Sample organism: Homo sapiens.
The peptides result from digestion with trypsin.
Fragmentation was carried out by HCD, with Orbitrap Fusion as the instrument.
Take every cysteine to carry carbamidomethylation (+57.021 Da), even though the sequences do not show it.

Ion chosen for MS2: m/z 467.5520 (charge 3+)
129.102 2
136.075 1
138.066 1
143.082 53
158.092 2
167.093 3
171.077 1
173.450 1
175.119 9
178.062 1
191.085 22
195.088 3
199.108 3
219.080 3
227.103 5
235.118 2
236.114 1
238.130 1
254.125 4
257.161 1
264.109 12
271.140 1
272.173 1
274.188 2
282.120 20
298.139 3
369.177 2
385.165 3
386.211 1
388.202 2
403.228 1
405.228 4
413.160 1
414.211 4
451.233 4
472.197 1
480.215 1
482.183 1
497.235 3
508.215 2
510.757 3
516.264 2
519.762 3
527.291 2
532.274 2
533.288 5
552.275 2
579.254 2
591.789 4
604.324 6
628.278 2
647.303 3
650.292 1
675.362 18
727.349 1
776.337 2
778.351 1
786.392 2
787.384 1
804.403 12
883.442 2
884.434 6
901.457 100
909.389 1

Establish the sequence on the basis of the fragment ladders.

The 3+ precursor at m/z 467.5520 corresponds to a neutral mass of 1399.634 Da.

Series: y; read from: C-terminus; start: water plus a proton (19.018):
y1 175.119: +156.101 = R
y2 274.188: +99.069 = V
y3 405.228: +131.040 = M
y4 533.288: +128.060 = Q
y5 604.324: +71.036 = A
y6 675.362: +71.038 = A
y7 804.403: +129.041 = E
y8 901.457: +97.054 = P
Whole peptide (MH+) minus the last y ion: 499.18 = a gap of unknown composition

These singly charged ions give only part of the sequence: (499.18 Da)PEAAQMVR.

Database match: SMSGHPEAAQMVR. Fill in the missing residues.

499.18 = SMSGH (calculated 499.185)
Calculated mass 1399.634 Da; observed 1399.634 Da.

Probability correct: 0.99
Peak assignments:
internal AA: 143.082
y1-NH3: 158.092
internal GH-CO: 167.093
y1: 175.119
a2: 191.085
internal GH: 195.088
internal PE-CO: 199.108
b2: 219.080
internal PE: 227.103
internal HP: 235.118
y2-NH3: 257.161
internal SGH-H2O: 264.109
internal AAQ: 271.140
y2: 274.188
internal SGH: 282.120
internal PEA: 298.139
internal PEAA: 369.177
y3-NH3: 388.202
y3: 405.228
internal MSGH: 413.160
y8 2+: 451.233
b5-H2O: 482.183
internal PEAAQ: 497.235
y9-H2O 2+: 510.757
y4-NH3: 516.264
y9 2+: 519.762
y4: 533.288
y11 2+: 591.789
y5: 604.324
internal PEAAQM: 628.278
y6: 675.362
y7-H2O: 786.392
y7-NH3: 787.384
y7: 804.403
y8-H2O: 883.442
y8-NH3: 884.434
y8: 901.457